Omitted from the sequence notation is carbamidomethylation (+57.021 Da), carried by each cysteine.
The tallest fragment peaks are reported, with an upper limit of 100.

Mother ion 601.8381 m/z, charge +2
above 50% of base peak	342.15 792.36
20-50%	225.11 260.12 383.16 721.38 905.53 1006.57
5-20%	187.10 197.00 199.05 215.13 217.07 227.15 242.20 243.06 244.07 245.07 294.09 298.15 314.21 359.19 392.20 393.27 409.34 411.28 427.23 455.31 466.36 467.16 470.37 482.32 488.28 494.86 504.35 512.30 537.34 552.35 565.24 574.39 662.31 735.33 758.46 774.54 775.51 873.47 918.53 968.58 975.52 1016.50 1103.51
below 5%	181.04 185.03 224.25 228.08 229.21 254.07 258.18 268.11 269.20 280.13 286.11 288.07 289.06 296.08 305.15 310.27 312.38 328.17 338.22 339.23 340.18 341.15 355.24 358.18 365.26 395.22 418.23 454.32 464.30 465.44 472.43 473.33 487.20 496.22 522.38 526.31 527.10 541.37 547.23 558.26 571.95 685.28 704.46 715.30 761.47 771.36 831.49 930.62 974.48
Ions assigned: 305.15 y3, 392.20 y4, 721.38 y7, 792.36 y8, 905.53 y9, 1006.57 y10, 1103.51 y11, 552.35 y11²⁺, 197.00 b2, 298.15 b3, 411.28 b4, 482.32 b5, 187.10 y2-NH3, 488.28 y5-NH3, 574.39 y6-H2O, 280.13 b3-H2O, 464.30 b5-H2O, 383.16 a4, 454.32 a5
Matches: {"VPTIAESISTGK": "99%"}
Modified residues: none
Molecular formula: C52H91N13O19
Precursor mass error: +5.2 ppm
Protein: Dihydrolipoamide acetyltransferase component of pyruvate dehydrogenase complex (CGC20_12870, A0A3Q8IGX8)
Location: 30-41
Taxon: Leishmania donovani
Precursor neutral mass: 1201.662 Da
Stretches of unproven order: E6-I8, T10-K12

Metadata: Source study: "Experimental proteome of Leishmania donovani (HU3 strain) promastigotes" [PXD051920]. The sample was sourced from Leishmania donovani. Experimental condition: strain: HU3; material: promastigote cells; time: mid-logarithmic growth phase; medium: RPMI with 10% fetal bovine serum and hemin. Enzymatic digestion was performed using trypsin. The data come from LTQ Orbitrap Velos. Low-resolution MS/MS; allow 0.5 m/z on fragment masses.